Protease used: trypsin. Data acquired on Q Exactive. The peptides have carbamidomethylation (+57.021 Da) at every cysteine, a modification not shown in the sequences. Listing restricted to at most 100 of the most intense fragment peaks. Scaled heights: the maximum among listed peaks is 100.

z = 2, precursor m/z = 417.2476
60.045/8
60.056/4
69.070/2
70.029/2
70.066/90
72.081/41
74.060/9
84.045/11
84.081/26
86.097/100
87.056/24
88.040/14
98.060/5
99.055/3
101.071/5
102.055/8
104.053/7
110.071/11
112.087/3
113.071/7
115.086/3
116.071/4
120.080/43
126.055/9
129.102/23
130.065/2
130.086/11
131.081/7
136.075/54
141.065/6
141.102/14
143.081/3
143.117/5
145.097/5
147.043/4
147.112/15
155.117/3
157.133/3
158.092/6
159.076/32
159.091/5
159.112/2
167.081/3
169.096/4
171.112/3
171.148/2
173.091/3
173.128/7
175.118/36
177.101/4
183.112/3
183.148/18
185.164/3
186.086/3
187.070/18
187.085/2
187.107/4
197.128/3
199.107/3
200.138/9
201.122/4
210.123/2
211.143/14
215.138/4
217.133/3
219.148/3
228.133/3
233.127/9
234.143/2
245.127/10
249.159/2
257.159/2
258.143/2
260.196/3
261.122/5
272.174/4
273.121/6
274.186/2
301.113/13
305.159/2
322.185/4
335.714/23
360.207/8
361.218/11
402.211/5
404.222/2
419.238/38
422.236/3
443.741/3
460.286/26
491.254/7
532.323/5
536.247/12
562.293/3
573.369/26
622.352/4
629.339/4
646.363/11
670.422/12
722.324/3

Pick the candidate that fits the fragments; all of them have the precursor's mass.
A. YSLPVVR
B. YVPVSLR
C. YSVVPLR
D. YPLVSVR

D, which is YPLVSVR. Totals of matched b and y ions: 4 for A, 3 for B, 3 for C and 8 for D.

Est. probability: 99%
Ion assignments: 60.045: imm(S), 70.066: imm(P), 72.081: imm(V), 86.097: imm(L/I), 112.087: imm(R-NH3), 136.075: imm(Y), 158.092: y1-NH3, 159.112: internal VS-CO, 169.096: internal VS-H2O, 175.118: y1, 183.148: internal PL-CO, 187.107: internal VS, 211.143: internal PL, 233.127: a2, 257.159: y2-NH3, 261.122: b2, 274.186: y2, 335.714: y6 2+, 361.218: y3, 460.286: y4, 573.369: y5, 670.422: y6
Probable co-eluting peptide: DANIPFR (2+, m/z 416.72): 187.070: b2, 301.113: b3, 322.185: y2, 419.238: y3, 532.323: y4, 646.363: y5